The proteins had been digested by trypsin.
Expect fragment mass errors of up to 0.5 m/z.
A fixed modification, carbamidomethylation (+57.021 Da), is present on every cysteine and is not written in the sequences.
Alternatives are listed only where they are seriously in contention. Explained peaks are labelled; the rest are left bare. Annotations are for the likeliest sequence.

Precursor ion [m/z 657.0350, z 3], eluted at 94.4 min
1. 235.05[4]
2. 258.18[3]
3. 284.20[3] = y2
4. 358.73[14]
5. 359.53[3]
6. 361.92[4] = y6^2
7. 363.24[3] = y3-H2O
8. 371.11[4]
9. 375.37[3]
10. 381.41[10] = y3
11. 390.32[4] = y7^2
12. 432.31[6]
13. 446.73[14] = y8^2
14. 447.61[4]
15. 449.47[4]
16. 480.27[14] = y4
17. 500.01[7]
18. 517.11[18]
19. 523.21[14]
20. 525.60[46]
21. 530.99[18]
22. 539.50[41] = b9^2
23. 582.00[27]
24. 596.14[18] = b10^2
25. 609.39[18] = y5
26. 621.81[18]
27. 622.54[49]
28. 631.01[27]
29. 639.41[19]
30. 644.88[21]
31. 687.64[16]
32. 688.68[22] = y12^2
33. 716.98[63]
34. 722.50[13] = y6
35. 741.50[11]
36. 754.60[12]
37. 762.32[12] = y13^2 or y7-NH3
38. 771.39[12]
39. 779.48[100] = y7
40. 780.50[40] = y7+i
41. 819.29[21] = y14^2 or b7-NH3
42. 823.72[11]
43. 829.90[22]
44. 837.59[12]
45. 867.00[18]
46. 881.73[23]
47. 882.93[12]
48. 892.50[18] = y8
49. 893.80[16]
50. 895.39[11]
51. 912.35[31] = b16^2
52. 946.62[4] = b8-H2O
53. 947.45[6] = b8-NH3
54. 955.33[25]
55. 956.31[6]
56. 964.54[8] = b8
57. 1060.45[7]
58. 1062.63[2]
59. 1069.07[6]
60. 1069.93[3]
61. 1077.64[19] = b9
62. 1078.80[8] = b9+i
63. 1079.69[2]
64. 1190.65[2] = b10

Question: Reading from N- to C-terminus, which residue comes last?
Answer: That is lysine (K).

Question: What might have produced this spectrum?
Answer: FGQNFLEKLIGIEVPHK (prob. 99%)

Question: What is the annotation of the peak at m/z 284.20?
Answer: The peak at m/z 284.20 belongs to y2, i.e. the last 2 residues (HK), charge 1+.